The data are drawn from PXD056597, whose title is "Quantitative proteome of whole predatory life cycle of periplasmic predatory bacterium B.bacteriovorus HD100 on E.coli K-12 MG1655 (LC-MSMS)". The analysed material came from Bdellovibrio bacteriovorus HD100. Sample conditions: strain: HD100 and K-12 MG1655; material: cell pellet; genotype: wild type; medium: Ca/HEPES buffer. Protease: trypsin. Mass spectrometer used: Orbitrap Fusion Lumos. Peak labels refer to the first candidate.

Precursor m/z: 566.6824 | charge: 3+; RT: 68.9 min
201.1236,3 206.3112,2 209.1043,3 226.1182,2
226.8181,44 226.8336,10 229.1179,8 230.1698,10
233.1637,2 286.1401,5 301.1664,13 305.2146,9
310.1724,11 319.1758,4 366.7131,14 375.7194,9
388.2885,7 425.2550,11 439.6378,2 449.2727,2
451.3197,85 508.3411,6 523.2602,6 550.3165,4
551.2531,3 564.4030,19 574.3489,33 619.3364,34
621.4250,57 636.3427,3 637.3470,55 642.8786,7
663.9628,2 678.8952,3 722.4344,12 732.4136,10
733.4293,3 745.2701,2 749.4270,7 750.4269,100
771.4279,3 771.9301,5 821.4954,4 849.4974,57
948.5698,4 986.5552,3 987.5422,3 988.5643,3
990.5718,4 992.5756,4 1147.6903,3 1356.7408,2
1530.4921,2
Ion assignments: 451.32 [y1 +K[TMTpro]] | 564.40 [y2 +L] | 621.43 [y3 +G] | 449.27 [b2 +[TMTpro]-GS] | 550.32 [b3 +T] | 637.35 [b4 +S] | 750.43 [b5 +L] | 849.50 [b6 +V] | 948.57 [b7 +V] | 619.34 [b4-H2O] | 732.41 [b5-H2O] | 722.43 [a5] | 201.12 [internal-SL] | 229.12 [internal-VE] | 286.14 [internal-VEG] | 305.21 [whole tag]
Candidates: {"[TMTpro]-GSTSLVVEGLK[TMTpro]": 0.99}
Formula: C63[13C]14H134N14[15N]4O23 | Calculated mass: 1697.0220 Da | Share of listed intensity explained: 64% | Cleavages seen: 9 of 10 | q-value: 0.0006 | Species: Bdellovibrio bacteriovorus | Precursor neutral mass: 1697.025 Da | Order taken from the database: G1-S2